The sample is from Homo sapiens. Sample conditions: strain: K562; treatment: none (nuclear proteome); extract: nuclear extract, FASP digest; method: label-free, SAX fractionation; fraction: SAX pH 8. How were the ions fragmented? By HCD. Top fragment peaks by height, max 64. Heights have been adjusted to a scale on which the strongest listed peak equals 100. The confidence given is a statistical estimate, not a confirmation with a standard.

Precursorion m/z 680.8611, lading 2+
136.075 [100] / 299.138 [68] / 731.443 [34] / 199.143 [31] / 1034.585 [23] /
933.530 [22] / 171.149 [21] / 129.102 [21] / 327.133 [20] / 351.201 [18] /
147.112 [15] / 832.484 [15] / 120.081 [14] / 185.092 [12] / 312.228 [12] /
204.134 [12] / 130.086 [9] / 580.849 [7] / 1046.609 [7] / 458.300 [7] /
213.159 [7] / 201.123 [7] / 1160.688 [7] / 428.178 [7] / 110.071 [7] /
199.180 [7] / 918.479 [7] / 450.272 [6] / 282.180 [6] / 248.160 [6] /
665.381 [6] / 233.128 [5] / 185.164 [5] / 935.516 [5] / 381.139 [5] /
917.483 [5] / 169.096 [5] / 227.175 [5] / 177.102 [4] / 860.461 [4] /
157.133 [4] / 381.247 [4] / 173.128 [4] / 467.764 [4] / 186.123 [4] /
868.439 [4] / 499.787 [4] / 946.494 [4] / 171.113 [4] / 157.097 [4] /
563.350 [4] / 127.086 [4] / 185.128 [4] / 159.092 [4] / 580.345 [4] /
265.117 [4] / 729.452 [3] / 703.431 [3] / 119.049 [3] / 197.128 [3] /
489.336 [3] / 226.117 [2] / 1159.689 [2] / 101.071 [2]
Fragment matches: 136.075 [Y immonium], 299.138 [a2], 731.443 [y7], 1034.585 [y10], 933.530 [y9], 129.102 [y1-H2O], 327.133 [b2], 351.201 [y3], 147.112 [y1], 832.484 [y8], 120.081 [F immonium], 204.134 [y2], 130.086 [y1-NH3], 213.159 [int. LV], 428.178 [b3], 450.272 [y4], 282.180 [int. PAL], 185.164 [int. LV-CO], 169.096 [int. PA], 157.133 [int. AL-CO], 381.247 [int. PALV], 186.123 [y2-H2O], 563.350 [y5], 185.128 [int. AL], 265.117 [int. YT]
Candidate sequences:
#1 YYTTTPALVFGK [0.99]
Molecular formula: C66H97N13O18
Monoisotopic mass: 1359.7075 Da
Precursor error: +0.1 ppm
Intensity explained: 64%
Bond coverage: 9 of 11
From protein: Matrin-3 (MATR3, P43243)
Position in protein: 453-464
Taxon: Homo sapiens
Residues the ladder does not order: P6-A7